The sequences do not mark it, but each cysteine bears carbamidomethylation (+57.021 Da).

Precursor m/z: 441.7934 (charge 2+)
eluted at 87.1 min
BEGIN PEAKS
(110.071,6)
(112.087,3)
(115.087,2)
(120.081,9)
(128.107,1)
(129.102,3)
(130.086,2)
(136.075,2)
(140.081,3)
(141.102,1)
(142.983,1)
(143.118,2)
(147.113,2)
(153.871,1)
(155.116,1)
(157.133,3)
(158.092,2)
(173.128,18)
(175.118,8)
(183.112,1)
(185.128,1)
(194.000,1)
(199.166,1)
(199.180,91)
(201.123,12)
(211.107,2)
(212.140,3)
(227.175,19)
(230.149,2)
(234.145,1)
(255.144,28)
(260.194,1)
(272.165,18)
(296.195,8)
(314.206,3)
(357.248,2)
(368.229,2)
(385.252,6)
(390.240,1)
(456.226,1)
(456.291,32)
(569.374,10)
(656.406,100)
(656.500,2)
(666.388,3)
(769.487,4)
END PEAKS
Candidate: LISIAIPR
Posterior probability: 99%
PTMs: none
Molecular formula: C41H75N11O10
Monoisotopic mass: 881.5698 Da
Precursor error: +2.7 ppm
Explained intensity: 83%
Bond coverage: 6 of 7
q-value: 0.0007
Matched peaks: {"656.41": "y6", "199.18": "a2", "456.29": "y4", "255.14": "y2-17", "227.18": "b2", "173.13": "internal IS-28", "201.12": "internal IS", "569.37": "y5", "296.20": "b3-18", "175.12": "y1", "385.25": "y3", "769.49": "y7", "314.21": "b3", "157.13": "internal IA-28", "112.09": "imm R-17", "368.23": "y3-17", "158.09": "y1-17", "185.13": "internal IA", "183.11": "internal IS-18"}

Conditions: The protein sample was treated with trypsin for digestion. The instrument in this experiment was Q Exactive; ions were fragmented by HCD.